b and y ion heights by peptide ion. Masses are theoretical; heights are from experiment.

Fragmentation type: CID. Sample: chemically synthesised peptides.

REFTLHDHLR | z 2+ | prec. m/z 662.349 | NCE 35
pico 286.1510 intens. 2 "b2"
pico 288.2030 intens. 5 "y2"
pico 324.1792 intens. 1 "b5^2"
pico 339.1775 intens. 1 "y5^2"
pico 392.7086 intens. 1 "b6^2"
pico 425.2619 intens. 79 "y3"
pico 433.2194 intens. 1 "b3"
pico 446.2434 intens. 1 "y7^2"
pico 450.2221 intens. 1 "b7^2"
pico 518.7516 intens. 8 "b8^2"
pico 534.2671 intens. 3 "b4"
pico 540.2889 intens. 4 "y4"
pico 575.2936 intens. 8 "b9^2"
pico 584.2989 intens. 3 "y9^2"
pico 647.3511 intens. 5 "b5"
pico 677.3478 intens. 2 "y5"
pico 784.4100 intens. 4 "b6"
pico 790.4318 intens. 2 "y6"
pico 891.4796 intens. 2 "y7"
pico 899.4370 intens. 100 "b7"
pico 1036.4958 intens. 3 "b8"
pico 1038.5480 intens. 3 "y8"
pico 1149.5800 intens. 10 "b9"
pico 1167.5906 intens. 7 "y9"

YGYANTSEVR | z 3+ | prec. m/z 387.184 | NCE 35
pico 175.1190 intens. 17 "y1"
pico 202.1186 intens. 1 "y3^2"
pico 221.0921 intens. 14 "b2"
pico 245.6346 intens. 1 "y4^2"
pico 274.1874 intens. 26 "y2"
pico 296.1585 intens. 3 "y5^2"
pico 353.1799 intens. 2 "y6^2"
pico 384.1554 intens. 2 "b3"
pico 403.2299 intens. 38 "y3"
pico 455.1925 intens. 8 "b4"
pico 470.2302 intens. 2 "y8^2"
pico 490.2620 intens. 100 "y4"
pico 498.7409 intens. 1 "y9^2"
pico 569.2354 intens. 14 "b5"
pico 591.3097 intens. 1 "y5"
pico 670.2831 intens. 1 "b6"
pico 705.3526 intens. 1 "y6"

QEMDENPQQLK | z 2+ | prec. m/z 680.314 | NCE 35
pico 258.1085 intens. 5 "b2"
pico 260.1969 intens. 11 "y2"
pico 307.1870 intens. 1 "y5^2"
pico 364.2085 intens. 1 "y6^2"
pico 388.2554 intens. 10 "y3"
pico 389.1489 intens. 5 "b3"
pico 486.2433 intens. 8 "y8^2"
pico 504.1759 intens. 3 "b4"
pico 516.3140 intens. 4 "y4"
pico 551.7635 intens. 9 "y9^2"
pico 613.3668 intens. 100 "y5"
pico 616.2848 intens. 25 "y10^2"
pico 633.2184 intens. 9 "b5"
pico 727.4097 intens. 52 "y6"
pico 747.2614 intens. 8 "b6"
pico 844.3141 intens. 1 "b7"
pico 856.4523 intens. 22 "y7"
pico 971.4792 intens. 18 "y8"
pico 972.3727 intens. 12 "b8"
pico 1100.4313 intens. 3 "b9"
pico 1102.5198 intens. 20 "y9"
pico 1213.5154 intens. 4 "b10"
pico 1231.5624 intens. 1 "y10"

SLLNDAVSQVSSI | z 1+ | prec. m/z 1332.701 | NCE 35
pico 428.2504 intens. 1 "b4"
pico 533.2930 intens. 1 "y5"
pico 543.2773 intens. 2 "b5"
pico 614.3144 intens. 3 "b6"
pico 620.3250 intens. 7 "y6"
pico 713.3828 intens. 19 "b7"
pico 719.3934 intens. 5 "y7"
pico 790.4305 intens. 3 "y8"
pico 800.4149 intens. 6 "b8"
pico 905.4575 intens. 3 "y9"
pico 928.4734 intens. 22 "b9"
pico 1019.5004 intens. 5 "y10"
pico 1027.5419 intens. 100 "b10"
pico 1114.5739 intens. 26 "b11"
pico 1132.5845 intens. 9 "y11"
pico 1201.6060 intens. 28 "b12"
pico 1245.6685 intens. 1 "y12"

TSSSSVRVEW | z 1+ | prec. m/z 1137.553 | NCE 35
pico 334.1397 intens. 1 "y2"
pico 363.1510 intens. 1 "b4"
pico 433.2082 intens. 1 "y3"
pico 450.1831 intens. 1 "b5"
pico 549.2515 intens. 2 "b6"
pico 589.3093 intens. 7 "y4"
pico 688.3777 intens. 17 "y5"
pico 705.3526 intens. 34 "b7"
pico 775.4097 intens. 6 "y6"
pico 804.4210 intens. 11 "b8"
pico 862.4418 intens. 8 "y7"
pico 933.4636 intens. 100 "b9"
pico 949.4738 intens. 9 "y8"
pico 1036.5059 intens. 8 "y9"

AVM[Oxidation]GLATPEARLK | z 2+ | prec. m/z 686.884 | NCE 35
pico 260.1969 intens. 2 "y2"
pico 318.1482 intens. 13 "b3"
pico 357.2189 intens. 2 "y6^2"
pico 375.1697 intens. 8 "b4"
pico 416.2980 intens. 5 "y3"
pico 443.2613 intens. 10 "y8^2"
pico 487.3351 intens. 23 "y4"
pico 488.2537 intens. 22 "b5"
pico 499.8033 intens. 2 "y9^2"
pico 528.3140 intens. 5 "y10^2"
pico 557.2897 intens. 5 "b11^2"
pico 559.2908 intens. 19 "b6"
pico 601.8317 intens. 65 "y11^2"
pico 616.3777 intens. 4 "y5"
pico 651.3659 intens. 10 "y12^2"
pico 660.3385 intens. 20 "b7"
pico 713.4304 intens. 100 "y6"
pico 757.3913 intens. 4 "b8"
pico 814.4781 intens. 63 "y7"
pico 885.5153 intens. 81 "y8"
pico 886.4339 intens. 37 "b9"
pico 957.4710 intens. 2 "b10"
pico 998.5993 intens. 8 "y9"
pico 1055.6207 intens. 21 "y10"
pico 1113.5721 intens. 3 "b11"
pico 1202.6561 intens. 3 "y11"
pico 1226.6561 intens. 4 "b12"

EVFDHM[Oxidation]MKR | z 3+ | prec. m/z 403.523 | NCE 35
pico 152.1106 intens. 1 "y2^2"
pico 175.1190 intens. 17 "y1"
pico 229.1183 intens. 4 "b2"
pico 291.1485 intens. 2 "y4^2"
pico 303.2139 intens. 7 "y2"
pico 359.6780 intens. 24 "y5^2"
pico 376.1867 intens. 100 "b3"
pico 417.1915 intens. 13 "y6^2"
pico 434.2544 intens. 5 "y3"
pico 490.7257 intens. 19 "y7^2"
pico 491.2137 intens. 17 "b4"
pico 517.7253 intens. 11 "b8^2"
pico 540.2599 intens. 9 "y8^2"
pico 628.2725 intens. 1 "b5"
pico 718.3487 intens. 1 "y5"

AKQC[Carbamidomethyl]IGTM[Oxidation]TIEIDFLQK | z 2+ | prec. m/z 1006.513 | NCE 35
pico 328.1979 intens. 10 "b3"
pico 388.2554 intens. 13 "y3"
pico 488.2286 intens. 8 "b4"
pico 503.2844 intens. 2 "y8^2"
pico 504.2361 intens. 1 "b9^2"
pico 535.3239 intens. 100 "y4"
pico 560.7781 intens. 4 "b10^2"
pico 601.3126 intens. 26 "b5"
pico 625.2994 intens. 3 "b11^2"
pico 627.3259 intens. 7 "y10^2"
pico 650.3508 intens. 74 "y5"
pico 658.3341 intens. 9 "b6"
pico 706.3605 intens. 2 "y12^2"
pico 739.3549 intens. 2 "b13^2"
pico 759.3818 intens. 15 "b7"
pico 763.4349 intens. 56 "y6"
pico 869.4312 intens. 12 "b15^2"
pico 892.4775 intens. 81 "y7"
pico 906.4172 intens. 25 "b8"
pico 906.9471 intens. 25 "y15^2"
pico 933.4604 intens. 8 "b16^2"
pico 970.9946 intens. 9 "y16^2"
pico 1106.6093 intens. 56 "y9"
pico 1120.5490 intens. 41 "b10"
pico 1249.5916 intens. 26 "b11"
pico 1253.6447 intens. 22 "y10"
pico 1354.6923 intens. 24 "y11"
pico 1362.6755 intens. 35 "b12"
pico 1411.7137 intens. 88 "y12"
pico 1477.7025 intens. 64 "b13"
pico 1524.7979 intens. 23 "y13"
pico 1624.7710 intens. 8 "b14"
pico 1684.8285 intens. 15 "y14"
pico 1737.8550 intens. 15 "b15"
pico 1812.8871 intens. 3 "y15"
pico 1865.9136 intens. 4 "b16"

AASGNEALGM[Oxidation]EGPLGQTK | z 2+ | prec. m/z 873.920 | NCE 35
pico 248.1605 intens. 1 "y2"
pico 287.1350 intens. 1 "b4"
pico 376.2191 intens. 2 "y3"
pico 401.1779 intens. 1 "b5"
pico 433.2405 intens. 23 "y4"
pico 488.7420 intens. 1 "y9^2"
pico 517.2527 intens. 1 "y10^2"
pico 530.2205 intens. 5 "b6"
pico 546.3246 intens. 1 "y5"
pico 601.2576 intens. 5 "b7"
pico 609.3134 intens. 1 "y12^2"
pico 643.3774 intens. 17 "y6"
pico 673.8347 intens. 1 "y13^2"
pico 700.3988 intens. 33 "y7"
pico 714.3417 intens. 14 "b8"
pico 730.8561 intens. 2 "y14^2"
pico 759.3669 intens. 10 "y15^2"
pico 771.3632 intens. 4 "b9"
pico 802.8829 intens. 25 "y16^2"
pico 829.4414 intens. 22 "y8"
pico 838.4014 intens. 3 "y17^2"
pico 918.3986 intens. 6 "b10"
pico 976.4768 intens. 13 "y9"
pico 1033.4983 intens. 100 "y10"
pico 1047.4412 intens. 12 "b11"
pico 1104.4626 intens. 6 "b12"
pico 1146.5823 intens. 40 "y11"
pico 1201.5154 intens. 1 "b13"
pico 1217.6195 intens. 27 "y12"
pico 1314.5995 intens. 17 "b14"
pico 1346.6620 intens. 7 "y13"
pico 1371.6208 intens. 3 "b15"
pico 1460.7050 intens. 1 "y14"
pico 1499.6794 intens. 7 "b16"
pico 1517.7264 intens. 1 "y15"
pico 1600.7272 intens. 4 "b17"
pico 1604.7584 intens. 1 "y16"

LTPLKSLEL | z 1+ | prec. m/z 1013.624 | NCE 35
pico 312.1918 intens. 1 "b3"
pico 374.2286 intens. 1 "y3"
pico 425.2758 intens. 4 "b4"
pico 553.3708 intens. 6 "b5"
pico 589.3555 intens. 18 "y5"
pico 640.4028 intens. 14 "b6"
pico 702.4396 intens. 2 "y6"
pico 753.4869 intens. 46 "b7"
pico 799.4924 intens. 98 "y7"
pico 882.5295 intens. 100 "b8"
pico 900.5400 intens. 8 "y8"

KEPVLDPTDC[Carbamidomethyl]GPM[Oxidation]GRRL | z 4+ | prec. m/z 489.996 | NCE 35
pico 178.1024 intens. 1 "b3^2"
pico 216.7919 intens. 1 "y5^3"
pico 249.1428 intens. 1 "y6^3"
pico 251.1664 intens. 1 "y4^2"
pico 258.1448 intens. 4 "b2"
pico 268.1499 intens. 1 "y7^3"
pico 284.1787 intens. 5 "b5^2"
pico 288.2030 intens. 1 "y2"
pico 321.4935 intens. 1 "y8^3"
pico 341.6921 intens. 22 "b6^2"
pico 355.1976 intens. 1 "b3"
pico 359.8358 intens. 3 "y9^3"
pico 373.2105 intens. 2 "y6^2"
pico 390.2185 intens. 4 "b7^2"
pico 393.5183 intens. 3 "y10^3"
pico 401.7213 intens. 5 "y7^2"
pico 425.8693 intens. 100 "y11^3"
pico 440.7424 intens. 6 "b8^2"
pico 444.3041 intens. 2 "y3"
pico 454.2660 intens. 36 "b4"
pico 464.2116 intens. 23 "y12^3"
pico 481.7366 intens. 88 "y8^2"
pico 498.2558 intens. 2 "b9^2"
pico 501.3256 intens. 1 "y4"
pico 501.9063 intens. 3 "y13^3"
pico 539.2501 intens. 11 "y9^2"
pico 557.2606 intens. 1 "b15^3"
pico 567.2800 intens. 19 "y15^3"
pico 567.3501 intens. 19 "b5"
pico 578.2712 intens. 7 "b10^2"
pico 589.7739 intens. 7 "y10^2"
pico 606.7819 intens. 1 "b11^2"
pico 609.2943 intens. 8 "b16^3"
pico 610.2942 intens. 21 "y16^3"
pico 638.3003 intens. 55 "y11^2"
pico 648.3610 intens. 1 "y5"
pico 655.3083 intens. 1 "b12^2"
pico 682.3770 intens. 41 "b6"
pico 695.8137 intens. 13 "y12^2"
pico 745.4138 intens. 1 "y6"
pico 752.3558 intens. 1 "y13^2"
pico 757.3367 intens. 1 "b14^2"
pico 779.4298 intens. 1 "b7"
pico 801.8900 intens. 1 "y14^2"
pico 802.4352 intens. 1 "y7"
pico 835.3873 intens. 1 "b15^2"
pico 850.4164 intens. 1 "y15^2"
pico 880.4775 intens. 1 "b8"
pico 995.5044 intens. 1 "b9"

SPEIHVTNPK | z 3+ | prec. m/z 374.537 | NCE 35
pico 122.5864 intens. 1 "y2^2"
pico 147.1128 intens. 1 "y1"
pico 179.6079 intens. 1 "y3^2"
pico 185.0921 intens. 7 "b2"
pico 230.1317 intens. 1 "y4^2"
pico 244.1656 intens. 2 "y2"
pico 279.6659 intens. 5 "y5^2"
pico 282.6425 intens. 6 "b5^2"
pico 314.1347 intens. 2 "b3"
pico 332.1767 intens. 3 "b6^2"
pico 348.1954 intens. 8 "y6^2"
pico 358.2085 intens. 2 "y3"
pico 382.7005 intens. 1 "b7^2"
pico 404.7374 intens. 12 "y7^2"
pico 427.2187 intens. 1 "b4"
pico 439.7220 intens. 1 "b8^2"
pico 459.2562 intens. 10 "y4"
pico 469.2587 intens. 31 "y8^2"
pico 488.2484 intens. 1 "b9^2"
pico 517.7851 intens. 100 "y9^2"
pico 558.3246 intens. 10 "y5"
pico 564.2776 intens. 5 "b5"
pico 663.3461 intens. 1 "b6"
pico 695.3835 intens. 2 "y6"
pico 764.3937 intens. 1 "b7"
pico 808.4676 intens. 1 "y7"
pico 878.4366 intens. 1 "b8"
pico 937.5101 intens. 1 "y8"

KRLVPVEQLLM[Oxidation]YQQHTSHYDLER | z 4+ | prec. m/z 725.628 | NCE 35
pico 209.1264 intens. 1 "y3^2"
pico 231.8305 intens. 1 "b6^3"
pico 249.1815 intens. 1 "b4^2"
pico 274.8447 intens. 1 "b7^3"
pico 278.1364 intens. 1 "y6^3"
pico 285.2033 intens. 1 "b2"
pico 297.7079 intens. 1 "b5^2"
pico 304.1616 intens. 2 "y2"
pico 307.1471 intens. 1 "y7^3"
pico 347.2421 intens. 5 "b6^2"
pico 348.1716 intens. 2 "y5^2"
pico 355.2256 intens. 1 "b9^3"
pico 386.5160 intens. 1 "y9^3"
pico 392.9203 intens. 1 "b10^3"
pico 398.2874 intens. 2 "b3"
pico 411.7634 intens. 5 "b7^2"
pico 416.7010 intens. 2 "y6^2"
pico 417.2456 intens. 12 "y3"
pico 429.2022 intens. 1 "y10^3"
pico 460.2170 intens. 2 "y7^2"
pico 475.7927 intens. 16 "b8^2"
pico 496.2865 intens. 2 "b12^3"
pico 497.3558 intens. 16 "b4"
pico 510.7409 intens. 7 "y8^2"
pico 526.2428 intens. 4 "y12^3"
pico 532.2725 intens. 46 "y4"
pico 532.3348 intens. 46 "b9^2"
pico 575.2546 intens. 16 "y13^3"
pico 579.2703 intens. 9 "y9^2"
pico 581.6589 intens. 3 "b14^3"
pico 588.8768 intens. 27 "b10^2"
pico 594.4086 intens. 4 "b5"
pico 612.9493 intens. 21 "y14^3"
pico 627.3452 intens. 4 "b15^3"
pico 643.2996 intens. 6 "y10^2"
pico 650.6440 intens. 16 "y15^3"
pico 662.3945 intens. 27 "b11^2"
pico 693.3302 intens. 35 "y16^3"
pico 693.4770 intens. 35 "b6"
pico 695.3359 intens. 17 "y5"
pico 707.3289 intens. 30 "y11^2"
pico 735.7247 intens. 3 "b18^3"
pico 736.3444 intens. 3 "y17^3"
pico 743.9261 intens. 5 "b12^2"
pico 769.3672 intens. 3 "y18^3"
pico 788.8606 intens. 49 "y12^2"
pico 790.0792 intens. 13 "b19^3"
pico 801.7181 intens. 10 "y19^3"
pico 807.9554 intens. 7 "b13^2"
pico 822.5196 intens. 19 "b7"
pico 828.4215 intens. 14 "b20^3"
pico 832.3948 intens. 8 "y6"
pico 834.7409 intens. 7 "y20^3"
pico 862.3783 intens. 72 "y13^2"
pico 866.1162 intens. 5 "b21^3"
pico 871.9847 intens. 4 "b14^2"
pico 872.4356 intens. 4 "y21^3"
pico 909.1304 intens. 9 "b22^3"
pico 918.9203 intens. 100 "y14^2"
pico 919.4268 intens. 100 "y7"
pico 924.4693 intens. 6 "y22^3"
pico 940.5142 intens. 3 "b15^2"
pico 950.5782 intens. 10 "b8"
pico 975.4623 intens. 36 "y15^2"
pico 1020.4745 intens. 5 "y8"
pico 1034.5541 intens. 4 "b17^2"
pico 1063.6622 intens. 8 "b9"
pico 1103.0835 intens. 1 "b18^2"
pico 1104.0129 intens. 7 "y17^2"
pico 1153.5471 intens. 1 "y18^2"
pico 1157.5334 intens. 3 "y9"
pico 1176.7463 intens. 3 "b10"
pico 1184.6151 intens. 1 "b19^2"
pico 1251.6078 intens. 1 "y20^2"
pico 1285.5920 intens. 1 "y10"
pico 1298.6707 intens. 1 "b21^2"
pico 1323.7817 intens. 1 "b11"
pico 1413.6505 intens. 1 "y11"